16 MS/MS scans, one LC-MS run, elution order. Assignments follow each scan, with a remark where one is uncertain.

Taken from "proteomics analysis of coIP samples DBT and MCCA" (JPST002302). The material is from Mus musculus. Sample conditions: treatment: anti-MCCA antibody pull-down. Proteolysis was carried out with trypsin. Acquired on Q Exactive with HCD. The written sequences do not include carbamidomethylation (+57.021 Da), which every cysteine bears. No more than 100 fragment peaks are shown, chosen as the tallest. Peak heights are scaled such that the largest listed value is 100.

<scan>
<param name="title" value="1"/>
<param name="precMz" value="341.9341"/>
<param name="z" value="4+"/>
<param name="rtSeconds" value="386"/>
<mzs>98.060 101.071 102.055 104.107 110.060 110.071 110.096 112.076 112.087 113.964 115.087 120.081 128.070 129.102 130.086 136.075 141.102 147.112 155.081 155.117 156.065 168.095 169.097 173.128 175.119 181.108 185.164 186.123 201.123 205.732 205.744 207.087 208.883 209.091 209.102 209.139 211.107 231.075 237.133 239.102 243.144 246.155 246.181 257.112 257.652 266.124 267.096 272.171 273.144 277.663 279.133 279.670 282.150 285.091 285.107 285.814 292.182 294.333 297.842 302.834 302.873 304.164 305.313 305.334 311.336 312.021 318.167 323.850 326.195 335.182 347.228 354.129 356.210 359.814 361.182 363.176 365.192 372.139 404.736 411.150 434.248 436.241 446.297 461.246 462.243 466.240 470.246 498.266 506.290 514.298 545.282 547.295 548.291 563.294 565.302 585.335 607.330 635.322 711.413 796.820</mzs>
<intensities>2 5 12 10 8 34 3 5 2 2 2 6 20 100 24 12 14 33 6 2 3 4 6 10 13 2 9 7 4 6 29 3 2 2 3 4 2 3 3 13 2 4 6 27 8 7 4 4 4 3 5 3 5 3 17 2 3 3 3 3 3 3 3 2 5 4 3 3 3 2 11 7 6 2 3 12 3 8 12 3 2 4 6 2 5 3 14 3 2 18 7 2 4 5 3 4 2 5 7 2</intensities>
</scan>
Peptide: [Delta:H(2)C(2)]-EESGKPGAHVTVK (0.85)
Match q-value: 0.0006
Stretches of unproven order: G4-K5, G7-A8
Annotation:
129.102: y1-H2O
110.071: imm(H)
147.112: y1
257.112: a2
130.086: y1-NH3
128.070: a1
285.107: b2
363.176: int(PGAH)
404.736: y8^2
102.055: imm(E)
347.228: y3
372.139: b3
266.124: int(GAH)
711.413: y7
354.129: b3-H2O
446.297: y4
246.181: y2
356.210: y7^2
563.294: int(PGAHVT)
462.243: int(PGAHV)
279.133: b5^2
267.096: b2-H2O
292.182: y5^2
156.065: b1
365.192: int(GAHV)
411.150: b4-H2O

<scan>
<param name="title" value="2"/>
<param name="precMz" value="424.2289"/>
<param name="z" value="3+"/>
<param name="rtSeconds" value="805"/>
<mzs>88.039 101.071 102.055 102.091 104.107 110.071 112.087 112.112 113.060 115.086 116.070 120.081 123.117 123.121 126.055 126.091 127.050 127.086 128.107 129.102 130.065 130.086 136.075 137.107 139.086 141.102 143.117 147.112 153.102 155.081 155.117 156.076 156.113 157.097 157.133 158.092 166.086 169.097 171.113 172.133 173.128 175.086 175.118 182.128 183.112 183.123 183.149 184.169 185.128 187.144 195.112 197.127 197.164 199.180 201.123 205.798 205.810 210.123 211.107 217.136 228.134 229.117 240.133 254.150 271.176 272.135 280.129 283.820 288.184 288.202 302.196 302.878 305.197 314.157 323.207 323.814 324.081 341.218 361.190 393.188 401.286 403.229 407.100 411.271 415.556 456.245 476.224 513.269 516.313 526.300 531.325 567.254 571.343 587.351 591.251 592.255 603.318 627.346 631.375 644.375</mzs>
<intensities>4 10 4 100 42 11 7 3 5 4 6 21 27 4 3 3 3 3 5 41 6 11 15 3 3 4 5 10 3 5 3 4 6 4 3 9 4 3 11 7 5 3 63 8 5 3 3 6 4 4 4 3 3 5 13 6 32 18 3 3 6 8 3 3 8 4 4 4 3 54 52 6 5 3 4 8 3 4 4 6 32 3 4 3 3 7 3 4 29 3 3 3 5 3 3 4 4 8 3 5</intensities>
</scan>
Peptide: [Acetyl]-GKLDGNQDLIR (0.85)
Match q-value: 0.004
Stretches of unproven order: G1-K2
Annotation:
175.118: y1
288.202: y2
401.286: y3
516.313: y4
210.123: b2-H2O
171.113: b3^2
101.071: imm(Q)
158.092: y1-NH3
627.346: y5-NH3
271.176: y2-NH3
112.087: imm(R-NH3)
456.245: b4
228.134: b2
644.375: y5
341.218: b3
88.039: imm(D)
323.207: b3-H2O
513.269: b5
314.157: b6^2
211.107: b2-NH3

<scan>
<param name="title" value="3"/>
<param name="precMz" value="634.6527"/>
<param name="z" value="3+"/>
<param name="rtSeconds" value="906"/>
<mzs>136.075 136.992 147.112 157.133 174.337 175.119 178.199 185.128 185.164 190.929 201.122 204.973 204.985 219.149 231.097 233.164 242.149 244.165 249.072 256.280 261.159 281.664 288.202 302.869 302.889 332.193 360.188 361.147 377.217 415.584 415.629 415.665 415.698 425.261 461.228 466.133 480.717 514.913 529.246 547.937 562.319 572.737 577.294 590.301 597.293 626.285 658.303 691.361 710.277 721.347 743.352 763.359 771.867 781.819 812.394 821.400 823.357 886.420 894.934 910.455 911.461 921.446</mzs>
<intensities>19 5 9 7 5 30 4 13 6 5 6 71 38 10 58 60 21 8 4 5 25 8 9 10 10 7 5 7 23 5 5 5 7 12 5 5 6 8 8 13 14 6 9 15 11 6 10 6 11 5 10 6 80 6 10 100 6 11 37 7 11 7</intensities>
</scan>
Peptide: IFVGGIKEDTEEHHLR + a sodium ion in place of a proton (+21.982 Da) (site open) (0.45) / LFVGGIKEDTEEHHLR, carrying a sodium ion in place of a proton (+21.982 Da) at an undetermined site (0.45)
The I/L forms fit the peaks equally well.
Annotation for the leading candidate:
821.400: y14^2
771.867: y13^2
233.164: a2
231.097: int(TE)
894.934: y15^2
175.119: y1
261.159: b2
562.319: y4
547.937: y14^3
425.261: y3
597.293: b11-H2O^2
886.420: y15-NH3^2
658.303: y10^2
812.394: y14-H2O^2
743.352: y12^2
288.202: y2
514.913: y13^3
281.664: y4^2
921.446: y7
763.359: y13-NH3^2
691.361: y5
461.228: y7^2

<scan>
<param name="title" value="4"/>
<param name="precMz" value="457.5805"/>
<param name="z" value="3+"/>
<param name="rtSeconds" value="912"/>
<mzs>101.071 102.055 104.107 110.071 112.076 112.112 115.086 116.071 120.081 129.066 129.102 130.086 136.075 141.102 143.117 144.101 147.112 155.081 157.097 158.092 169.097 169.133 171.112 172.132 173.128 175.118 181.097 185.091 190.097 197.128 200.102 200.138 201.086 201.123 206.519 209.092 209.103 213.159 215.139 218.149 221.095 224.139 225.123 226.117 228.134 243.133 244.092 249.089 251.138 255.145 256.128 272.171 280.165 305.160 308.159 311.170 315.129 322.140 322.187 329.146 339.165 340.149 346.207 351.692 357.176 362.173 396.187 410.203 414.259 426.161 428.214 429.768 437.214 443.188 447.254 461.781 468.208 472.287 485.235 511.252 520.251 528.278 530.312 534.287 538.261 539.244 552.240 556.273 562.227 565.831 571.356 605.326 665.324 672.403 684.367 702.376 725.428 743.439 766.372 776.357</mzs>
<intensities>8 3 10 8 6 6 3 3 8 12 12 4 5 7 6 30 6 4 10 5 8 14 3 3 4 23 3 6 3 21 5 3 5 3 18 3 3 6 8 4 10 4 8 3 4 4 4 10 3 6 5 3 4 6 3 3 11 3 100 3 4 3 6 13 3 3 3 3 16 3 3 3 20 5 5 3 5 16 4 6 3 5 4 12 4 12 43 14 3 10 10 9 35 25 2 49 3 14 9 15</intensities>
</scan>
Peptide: GAAQ[Deamidated]NIIPASTGAAK (0.80) / GAAQN[Deamidated]IIPASTGAAK (0.15)
Too few site-determining ions to place the modification firmly.
Annotation for the leading candidate:
702.376: y8
556.273: b6
351.692: y8^2
534.287: y6
129.102: y1-H2O
539.244: b6-NH3
129.066: b2
605.326: y7
101.071: a2
346.207: y4
147.112: y1
443.188: b5
200.102: b3
447.254: y5
528.278: a6
218.149: y2
538.261: b6-H2O
130.086: y1-NH3
200.138: y2-H2O
426.161: b5-NH3
201.123: y2-NH3
329.146: b4
684.367: y8-H2O

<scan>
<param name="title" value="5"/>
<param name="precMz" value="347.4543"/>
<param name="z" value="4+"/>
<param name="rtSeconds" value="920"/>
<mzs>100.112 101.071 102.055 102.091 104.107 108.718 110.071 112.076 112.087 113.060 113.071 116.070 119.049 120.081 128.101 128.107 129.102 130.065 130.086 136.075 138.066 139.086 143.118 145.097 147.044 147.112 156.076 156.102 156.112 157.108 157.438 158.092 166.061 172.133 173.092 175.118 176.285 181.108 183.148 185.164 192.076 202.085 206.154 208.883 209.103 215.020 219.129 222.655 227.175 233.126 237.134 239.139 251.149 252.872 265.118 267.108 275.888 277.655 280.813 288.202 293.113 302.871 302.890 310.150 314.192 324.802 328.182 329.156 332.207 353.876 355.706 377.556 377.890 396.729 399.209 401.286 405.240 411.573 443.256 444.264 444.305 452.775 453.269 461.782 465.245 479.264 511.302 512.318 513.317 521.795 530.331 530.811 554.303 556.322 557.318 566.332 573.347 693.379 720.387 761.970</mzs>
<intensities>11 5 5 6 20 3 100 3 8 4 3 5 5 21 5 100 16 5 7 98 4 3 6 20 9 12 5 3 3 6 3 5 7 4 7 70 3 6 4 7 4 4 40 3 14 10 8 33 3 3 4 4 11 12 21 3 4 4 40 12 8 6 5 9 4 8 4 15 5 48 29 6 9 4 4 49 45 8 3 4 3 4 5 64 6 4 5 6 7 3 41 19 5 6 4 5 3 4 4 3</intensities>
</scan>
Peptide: [Acetyl]-ITAHLVHELRR (0.90)
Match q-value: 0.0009
Stretches of unproven order: L9-R10
Annotation:
110.071: imm(H)
128.107: a1
175.118: y1
461.782: y7^2
353.876: y8^3
405.240: y6^2
222.655: y3^2
355.706: y5^2
145.097: int(TA-CO)
209.103: int(AH)
251.149: int(HL)
310.150: int(TAH)
112.087: imm(R-NH3)
173.092: int(TA)
181.108: int(AH-CO)
556.322: y4-NH3
465.245: b4
377.556: y9^3
157.108: y1-H2O
102.055: imm(E)
158.092: y1-NH3
453.269: y7-NH3^2
314.192: y2-NH3
396.729: y6-NH3^2
557.318: y9-NH3^2
693.379: y5-NH3
479.264: int(LVHE)
239.139: b2-H2O
452.775: y7-H2O^2
237.134: int(VH)
328.182: b3
267.108: int(HE)
156.102: b1
521.795: y8-NH3^2
233.126: b4^2
573.347: y4
444.305: y3

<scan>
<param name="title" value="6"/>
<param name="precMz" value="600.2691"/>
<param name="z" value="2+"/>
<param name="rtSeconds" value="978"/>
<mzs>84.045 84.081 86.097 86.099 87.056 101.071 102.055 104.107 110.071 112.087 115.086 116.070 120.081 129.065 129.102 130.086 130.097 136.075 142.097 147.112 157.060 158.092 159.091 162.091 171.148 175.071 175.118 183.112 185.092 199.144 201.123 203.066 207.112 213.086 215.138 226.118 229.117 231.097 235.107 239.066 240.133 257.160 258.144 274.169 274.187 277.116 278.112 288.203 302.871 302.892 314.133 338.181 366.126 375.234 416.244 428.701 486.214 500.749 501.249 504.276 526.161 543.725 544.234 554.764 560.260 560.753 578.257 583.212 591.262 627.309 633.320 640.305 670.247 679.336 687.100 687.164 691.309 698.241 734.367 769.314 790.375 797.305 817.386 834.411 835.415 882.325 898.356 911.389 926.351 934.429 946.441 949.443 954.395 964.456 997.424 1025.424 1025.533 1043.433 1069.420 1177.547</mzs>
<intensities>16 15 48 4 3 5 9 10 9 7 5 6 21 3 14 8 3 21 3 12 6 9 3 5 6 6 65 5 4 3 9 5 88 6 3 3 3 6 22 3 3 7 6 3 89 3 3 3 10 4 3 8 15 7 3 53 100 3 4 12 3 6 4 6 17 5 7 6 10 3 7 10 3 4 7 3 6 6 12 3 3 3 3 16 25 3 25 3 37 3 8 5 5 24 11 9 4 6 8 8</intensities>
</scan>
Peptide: LDDCGLTEVR with a sodium ion in place of a proton (+21.982 Da) (unlocalised) (0.90)
Annotation:
486.214: y8^2
274.187: y2
175.118: y1
86.097: imm(L/I)
926.351: b8
898.356: a8
834.411: y7
84.045: imm(E-H2O)
366.126: b3
504.276: y4
997.424: a9
591.262: p-H2O^2
102.055: imm(E)
158.092: y1-NH3
1025.424: b9
201.123: a2
1069.420: y9-NH3
112.087: imm(R-NH3)
257.160: y2-NH3
543.725: y9^2
954.395: y8-NH3
526.161: b4
769.314: a7
229.117: b2
797.305: b7
817.386: y7-NH3

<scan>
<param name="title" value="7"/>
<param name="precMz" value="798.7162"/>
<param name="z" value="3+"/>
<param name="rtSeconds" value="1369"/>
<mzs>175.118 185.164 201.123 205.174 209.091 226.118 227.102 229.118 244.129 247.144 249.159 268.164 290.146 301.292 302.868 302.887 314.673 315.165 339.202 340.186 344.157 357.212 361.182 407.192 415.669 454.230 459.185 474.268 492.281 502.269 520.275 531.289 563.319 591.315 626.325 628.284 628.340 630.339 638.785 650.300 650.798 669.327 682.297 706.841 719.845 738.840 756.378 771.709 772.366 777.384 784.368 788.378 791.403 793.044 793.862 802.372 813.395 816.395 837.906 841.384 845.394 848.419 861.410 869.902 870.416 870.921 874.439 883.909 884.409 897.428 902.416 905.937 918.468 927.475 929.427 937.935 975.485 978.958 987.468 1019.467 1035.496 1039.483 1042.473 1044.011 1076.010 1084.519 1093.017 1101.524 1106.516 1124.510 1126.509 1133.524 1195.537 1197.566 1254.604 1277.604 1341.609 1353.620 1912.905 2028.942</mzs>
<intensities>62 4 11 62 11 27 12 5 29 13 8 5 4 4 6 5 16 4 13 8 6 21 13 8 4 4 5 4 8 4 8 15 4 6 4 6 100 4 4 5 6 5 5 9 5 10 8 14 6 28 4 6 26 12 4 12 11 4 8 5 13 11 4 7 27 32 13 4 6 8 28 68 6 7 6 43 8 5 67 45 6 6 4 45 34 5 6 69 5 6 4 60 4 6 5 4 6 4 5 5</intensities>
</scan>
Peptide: not identified

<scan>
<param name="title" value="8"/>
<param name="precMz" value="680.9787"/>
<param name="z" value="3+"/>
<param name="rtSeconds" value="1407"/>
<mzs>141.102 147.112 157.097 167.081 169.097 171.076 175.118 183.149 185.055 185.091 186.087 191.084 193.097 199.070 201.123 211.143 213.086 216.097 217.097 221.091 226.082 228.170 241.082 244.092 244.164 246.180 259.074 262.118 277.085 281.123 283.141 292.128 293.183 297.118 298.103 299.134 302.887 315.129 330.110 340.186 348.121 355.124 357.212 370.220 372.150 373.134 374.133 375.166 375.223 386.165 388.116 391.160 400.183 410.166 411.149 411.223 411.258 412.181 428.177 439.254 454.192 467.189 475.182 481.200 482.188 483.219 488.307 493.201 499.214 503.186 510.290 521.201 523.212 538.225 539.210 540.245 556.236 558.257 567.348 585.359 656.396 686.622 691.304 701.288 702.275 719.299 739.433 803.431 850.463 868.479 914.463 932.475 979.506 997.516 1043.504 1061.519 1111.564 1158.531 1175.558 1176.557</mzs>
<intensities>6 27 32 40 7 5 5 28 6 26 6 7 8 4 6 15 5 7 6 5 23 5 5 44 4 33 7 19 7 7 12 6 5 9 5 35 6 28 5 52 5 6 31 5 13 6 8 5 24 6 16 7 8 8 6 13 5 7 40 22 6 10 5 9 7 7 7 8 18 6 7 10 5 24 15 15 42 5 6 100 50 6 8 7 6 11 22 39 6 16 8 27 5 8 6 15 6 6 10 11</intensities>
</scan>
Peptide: [Acetyl]-AANEAGYFNEEM[Oxidation]APIEVK (0.75)
Annotation:
585.359: y5
340.186: int(PIE)
656.396: y6
244.092: int(NE)
556.236: b6
167.081: b2-H2O
428.177: b4
803.431: y7
299.134: b3
246.180: y2
157.097: a2
357.212: y3-H2O
315.129: int(ANE)
183.149: int(PI-CO)
147.112: y1
932.475: y8
185.091: b2
375.223: y3
538.225: b6-H2O
226.082: int(NE-H2O)
439.254: int(PIEV)
739.433: y7-CH4SO
262.118: int(FN)
499.214: b5
868.479: y8-CH4SO
211.143: int(PI)
1061.519: y9
539.210: b6-NH3
411.223: int(APIE)
372.150: int(NEAG)
719.299: b7
1176.557: y10 iso1
1175.558: y10
481.200: b5-H2O
297.118: int(ANE-H2O)
914.463: y8-H2O
193.097: int(GY-CO)
997.516: y9-CH4SO
400.183: a4
410.166: b4-H2O
691.304: a7
488.307: y4
281.123: b3-H2O
259.074: int(EM[Oxidation]-H2O)
701.288: b7-H2O
216.097: int(NE-CO)
169.097: int(AP)
482.188: b5-NH3
391.160: int(FNE)
277.085: int(EM[Oxidation])
411.149: b4-NH3
1111.564: y10-CH4SO
186.087: int(AN)
1043.504: y9-H2O
355.124: int(NEE-H2O)
702.275: b7-NH3
373.134: int(NEE)
386.165: int(ANEA)
1158.531: y10-NH3
567.348: y5-H2O
292.128: int(AGY)
141.102: int(AP-CO)
293.183: y5^2
330.110: int(EM[Oxidation]A-H2O)
348.121: int(EM[Oxidation]A)
221.091: int(GY)
228.170: y2-H2O

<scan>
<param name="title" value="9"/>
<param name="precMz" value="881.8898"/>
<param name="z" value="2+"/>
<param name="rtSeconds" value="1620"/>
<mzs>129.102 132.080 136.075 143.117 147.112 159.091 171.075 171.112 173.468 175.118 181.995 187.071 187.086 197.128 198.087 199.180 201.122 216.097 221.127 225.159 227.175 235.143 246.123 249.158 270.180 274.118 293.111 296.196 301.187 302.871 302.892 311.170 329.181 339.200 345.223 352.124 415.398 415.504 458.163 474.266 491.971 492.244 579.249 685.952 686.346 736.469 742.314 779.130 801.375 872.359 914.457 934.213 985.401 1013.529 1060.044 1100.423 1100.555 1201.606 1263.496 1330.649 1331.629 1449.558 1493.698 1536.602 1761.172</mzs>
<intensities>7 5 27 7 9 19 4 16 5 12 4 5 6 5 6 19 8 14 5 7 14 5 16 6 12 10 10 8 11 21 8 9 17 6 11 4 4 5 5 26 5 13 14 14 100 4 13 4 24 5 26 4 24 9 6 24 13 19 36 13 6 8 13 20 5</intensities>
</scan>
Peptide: LISWYDNEYGYSN[Ammonia-loss]R (0.70)
Annotation:
1263.496: y10
136.075: imm(Y)
985.401: y8
1100.423: y9
1536.602: y12
199.180: a2
159.091: imm(W)
227.175: b2
579.249: y5
742.314: y6
175.118: y1
296.196: b3-H2O
1449.558: y11

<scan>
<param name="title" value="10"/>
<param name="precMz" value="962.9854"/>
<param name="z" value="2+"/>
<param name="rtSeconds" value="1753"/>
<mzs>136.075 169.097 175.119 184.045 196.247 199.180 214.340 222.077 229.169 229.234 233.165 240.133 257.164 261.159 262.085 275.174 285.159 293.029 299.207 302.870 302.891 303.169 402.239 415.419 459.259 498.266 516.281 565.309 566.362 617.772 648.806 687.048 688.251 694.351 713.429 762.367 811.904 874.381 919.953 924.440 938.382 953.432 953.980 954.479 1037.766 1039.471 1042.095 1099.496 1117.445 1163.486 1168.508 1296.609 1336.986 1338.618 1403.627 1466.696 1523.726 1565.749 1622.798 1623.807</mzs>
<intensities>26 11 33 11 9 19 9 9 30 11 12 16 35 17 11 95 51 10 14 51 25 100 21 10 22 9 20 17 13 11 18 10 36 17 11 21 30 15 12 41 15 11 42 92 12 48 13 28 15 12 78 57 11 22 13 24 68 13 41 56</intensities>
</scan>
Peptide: [Acetyl]-IFVGGIKEDTEEYNLR (0.75)
Annotation:
303.169: b2
275.174: a2
954.479: p-NH3^2
1168.508: y9
1523.726: b13
1296.609: y10
1623.807: y14 iso1
285.159: b2-H2O
1039.471: y8
953.980: p-H2O^2
924.440: y7
1622.798: y14
175.119: y1
811.904: y14^2
136.075: imm(Y)
459.259: b4
402.239: b3
762.367: b13^2
516.281: b5
648.806: y10^2
694.351: y5
565.309: y4
299.207: int(GIK)
498.266: b5-H2O

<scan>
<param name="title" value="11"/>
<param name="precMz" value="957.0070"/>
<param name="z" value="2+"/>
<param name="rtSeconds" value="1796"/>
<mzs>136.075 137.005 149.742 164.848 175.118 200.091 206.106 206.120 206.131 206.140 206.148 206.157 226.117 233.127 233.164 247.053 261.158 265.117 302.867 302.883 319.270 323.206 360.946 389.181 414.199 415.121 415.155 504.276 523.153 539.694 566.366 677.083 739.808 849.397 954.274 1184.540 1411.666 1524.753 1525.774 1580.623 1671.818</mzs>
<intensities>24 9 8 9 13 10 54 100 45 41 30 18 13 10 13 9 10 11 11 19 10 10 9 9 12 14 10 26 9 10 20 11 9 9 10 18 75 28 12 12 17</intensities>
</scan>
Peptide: KLFIGGLSFETTDESLR (0.75) / KLFIGGLSFETTDD[Methyl]SLR (0.10)
Annotation for the leading candidate:
1411.666: y13
1524.753: y14
504.276: y4
1184.540: y10
1671.818: y15
175.118: y1

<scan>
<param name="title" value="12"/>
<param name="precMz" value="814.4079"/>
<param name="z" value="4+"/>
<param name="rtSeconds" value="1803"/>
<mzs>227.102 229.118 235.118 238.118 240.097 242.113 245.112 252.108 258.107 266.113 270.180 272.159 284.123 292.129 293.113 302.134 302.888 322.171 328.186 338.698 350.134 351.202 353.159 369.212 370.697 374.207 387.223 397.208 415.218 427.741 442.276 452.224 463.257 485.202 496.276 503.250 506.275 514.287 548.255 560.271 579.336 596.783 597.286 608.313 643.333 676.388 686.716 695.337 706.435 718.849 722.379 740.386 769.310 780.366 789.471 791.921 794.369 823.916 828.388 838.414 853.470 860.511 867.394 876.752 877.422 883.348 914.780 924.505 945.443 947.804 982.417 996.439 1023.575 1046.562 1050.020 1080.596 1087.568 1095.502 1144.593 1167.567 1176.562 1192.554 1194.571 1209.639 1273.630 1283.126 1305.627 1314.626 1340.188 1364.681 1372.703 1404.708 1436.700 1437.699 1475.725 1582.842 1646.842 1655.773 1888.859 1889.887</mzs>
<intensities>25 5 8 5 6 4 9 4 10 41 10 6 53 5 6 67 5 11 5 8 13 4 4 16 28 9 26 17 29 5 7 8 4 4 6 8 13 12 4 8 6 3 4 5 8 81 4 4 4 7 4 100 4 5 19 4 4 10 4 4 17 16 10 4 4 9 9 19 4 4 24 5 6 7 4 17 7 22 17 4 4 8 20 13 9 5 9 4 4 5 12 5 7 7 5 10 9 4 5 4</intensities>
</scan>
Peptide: [Acetyl]-TTGIVLDSGDGVTHNVPIYEGYALPHAIM[Oxidation]R (0.85)
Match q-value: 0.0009
Stretches of unproven order: T1-T2, S8-V16, P17-I18, A27-R30
Annotation:
740.386: y6
676.388: y6-CH4SO
302.134: b3
284.123: b3-H2O
415.218: b4
370.697: y6^2
387.223: a4
227.102: b2-H2O
789.471: y7-CH4SO
924.505: y8
397.208: b4-H2O
1144.593: y10
853.470: y7
1080.596: y10-CH4SO
860.511: y8-CH4SO
506.275: y4
350.134: int(YEG)
1209.639: y11-CH4SO
1372.703: y12-CH4SO
514.287: b5
322.171: y5^2
1582.842: y14-CH4SO
823.916: y14^2
270.180: int(GIV)
245.112: b2
1273.630: y11
374.207: int(PIY)
1305.627: y24-H2O^2
1646.842: y14
338.698: y6-CH4SO^2
235.118: int(PH)
560.271: int(PIYEG)
503.250: int(PIYE)
643.333: y5
452.224: int(VTHN)
1437.699: y12 iso1
1436.700: y12
442.276: y4-CH4SO
1087.568: y9
718.849: y12^2
293.113: int(YE)
496.276: b5-H2O
272.159: int(TGI)
1023.575: y9-CH4SO
579.336: y5-CH4SO
292.129: int(GYA)
229.118: int(LD)
328.186: int(VLD)
353.159: int(THN)
876.752: y24^3
838.414: y23^3
791.921: y14-CH4SO^2
1176.562: y21-NH3^2
252.108: int(HN)
1314.626: y24^2

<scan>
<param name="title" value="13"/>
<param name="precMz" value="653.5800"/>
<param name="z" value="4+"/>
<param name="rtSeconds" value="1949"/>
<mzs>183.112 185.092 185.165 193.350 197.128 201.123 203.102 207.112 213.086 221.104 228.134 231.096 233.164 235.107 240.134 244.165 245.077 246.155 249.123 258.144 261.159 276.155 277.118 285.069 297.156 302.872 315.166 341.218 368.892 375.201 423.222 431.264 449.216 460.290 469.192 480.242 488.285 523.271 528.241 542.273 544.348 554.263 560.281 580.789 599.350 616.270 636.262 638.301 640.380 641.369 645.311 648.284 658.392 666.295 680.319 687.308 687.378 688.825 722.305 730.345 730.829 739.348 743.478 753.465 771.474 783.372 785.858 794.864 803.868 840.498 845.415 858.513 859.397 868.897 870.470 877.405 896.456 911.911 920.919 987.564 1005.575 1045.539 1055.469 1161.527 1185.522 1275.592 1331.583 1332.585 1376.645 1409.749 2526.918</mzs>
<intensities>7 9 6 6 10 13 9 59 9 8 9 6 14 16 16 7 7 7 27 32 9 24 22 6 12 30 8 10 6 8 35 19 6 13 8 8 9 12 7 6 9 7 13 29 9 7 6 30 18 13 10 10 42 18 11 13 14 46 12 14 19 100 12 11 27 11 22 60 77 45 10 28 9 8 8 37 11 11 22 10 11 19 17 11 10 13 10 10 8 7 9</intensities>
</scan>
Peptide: [Acetyl]-KLFIGGLSFETTDDSLREHFEK (0.85)
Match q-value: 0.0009
Stretches of unproven order: K1-F3, S15-E18, E21-K22
Annotation:
739.348: y12^2
803.868: y13^2
794.864: y13-H2O^2
207.112: int(SF-CO)
688.825: y11^2
840.498: b8-H2O
658.392: b6
877.405: y14^2
423.222: y3
258.144: y2-H2O
638.301: y10^2
580.789: y9^2
858.513: b8
249.123: int(FE-CO)
771.474: b7
276.155: y2
277.118: int(FE)
920.919: y15^2
1045.539: y8
431.264: b3
730.829: y12-NH3^2
640.380: b6-H2O
235.107: int(SF)
730.345: y12-H2O^2
233.164: int(LF-CO)
560.281: y4
641.369: b6-NH3
201.123: int(LS)
1275.592: y10
743.478: a7
523.271: y8^2
911.911: y15-H2O^2
1005.575: b9
753.465: b7-H2O
341.218: int(IGGL)
987.564: b9-H2O
185.092: int(TT-H2O)
203.102: int(TT)
261.159: int(LF)
228.134: int(IGG)
544.348: b4
213.086: int(ET-H2O)
1376.645: y11
868.897: y14-NH3^2
375.201: int(FIGG)
315.166: int(GGLS)
183.112: int(LS-H2O)
542.273: y4-H2O
231.096: int(ET)

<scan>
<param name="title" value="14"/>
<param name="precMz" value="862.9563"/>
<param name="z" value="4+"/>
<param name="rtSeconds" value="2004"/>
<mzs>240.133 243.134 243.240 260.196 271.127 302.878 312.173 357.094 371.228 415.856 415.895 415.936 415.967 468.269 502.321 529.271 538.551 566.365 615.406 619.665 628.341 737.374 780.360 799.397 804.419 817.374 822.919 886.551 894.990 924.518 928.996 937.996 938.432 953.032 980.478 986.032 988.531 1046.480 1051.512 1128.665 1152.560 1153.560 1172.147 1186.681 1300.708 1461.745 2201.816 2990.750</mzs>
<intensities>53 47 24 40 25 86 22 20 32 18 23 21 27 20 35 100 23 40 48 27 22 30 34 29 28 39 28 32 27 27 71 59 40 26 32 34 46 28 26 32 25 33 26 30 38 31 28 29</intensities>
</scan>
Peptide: IVVHM[Oxidation]AHALKPGEFGLASICN[Deamidated]GGGGASALLIEKL with an M+1 precursor (0.90)
Stretches of unproven order: I1-H7, A8-L9, K10-S18, I19-C20, N21-G22, G23-A26, S27-L29, I31-E32, K33-L34
Annotation:
928.996: b18-H2O^2
937.996: b18^2
615.406: y5
988.531: b9
260.196: y2
1300.708: y14
502.321: y4
986.032: b19-NH3^2
371.228: y3-H2O
1128.665: y12
886.551: y8
804.419: b7

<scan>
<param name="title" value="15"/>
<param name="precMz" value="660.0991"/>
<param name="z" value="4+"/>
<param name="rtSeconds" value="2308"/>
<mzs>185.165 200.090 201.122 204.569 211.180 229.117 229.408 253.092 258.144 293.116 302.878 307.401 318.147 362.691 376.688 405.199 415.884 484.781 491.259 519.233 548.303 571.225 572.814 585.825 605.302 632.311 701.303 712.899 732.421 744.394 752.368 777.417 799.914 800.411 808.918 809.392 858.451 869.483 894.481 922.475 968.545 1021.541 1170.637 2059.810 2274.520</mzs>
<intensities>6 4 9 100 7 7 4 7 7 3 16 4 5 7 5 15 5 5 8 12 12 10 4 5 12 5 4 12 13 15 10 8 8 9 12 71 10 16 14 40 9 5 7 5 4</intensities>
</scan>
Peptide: [Delta:H(2)C(2)]-VIHDNFGIVEGLM[Oxidation]TTVHAITATQK (0.85)
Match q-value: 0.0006
Stretches of unproven order: V1-I2, H3-D4, G11-M13, A18-I19, T20-K24
Annotation:
809.392: b7
922.475: b8
869.483: y8
405.199: b7^2
744.394: y14^2
894.481: a8
732.421: y7
548.303: y5
605.302: b5
808.918: y15^2
858.451: y16^2
752.368: b6
201.122: int(TV)
800.411: y22^3
968.545: y9
799.914: y15-H2O^2
491.259: b4
1170.637: y11
229.117: int(VE)
253.092: int(HD)
211.180: a2
258.144: y2-NH3
376.688: b6^2
1021.541: b9
484.781: y9^2
318.147: int(GLM[Oxidation])
585.825: y11^2

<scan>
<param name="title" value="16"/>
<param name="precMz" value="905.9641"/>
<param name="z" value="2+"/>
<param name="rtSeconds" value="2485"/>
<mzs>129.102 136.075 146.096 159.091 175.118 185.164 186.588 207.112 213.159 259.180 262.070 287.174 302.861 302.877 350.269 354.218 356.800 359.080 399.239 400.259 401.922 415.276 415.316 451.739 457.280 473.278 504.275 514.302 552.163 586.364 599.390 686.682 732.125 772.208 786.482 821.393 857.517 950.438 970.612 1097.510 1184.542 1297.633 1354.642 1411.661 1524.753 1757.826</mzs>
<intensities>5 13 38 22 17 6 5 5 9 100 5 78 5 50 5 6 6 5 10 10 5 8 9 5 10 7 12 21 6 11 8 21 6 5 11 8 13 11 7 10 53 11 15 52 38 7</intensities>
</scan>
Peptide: [Delta:H(2)C(2)]-LFIGGLSFETTDESLR (0.80)
Annotation:
259.180: a2
287.174: b2
1184.542: y10
1411.661: y13
1524.753: y14
514.302: b5
175.118: y1
1354.642: y12
504.275: y4
950.438: y8
1297.633: y11
1097.510: y9
400.259: b3
457.280: b4
821.393: y7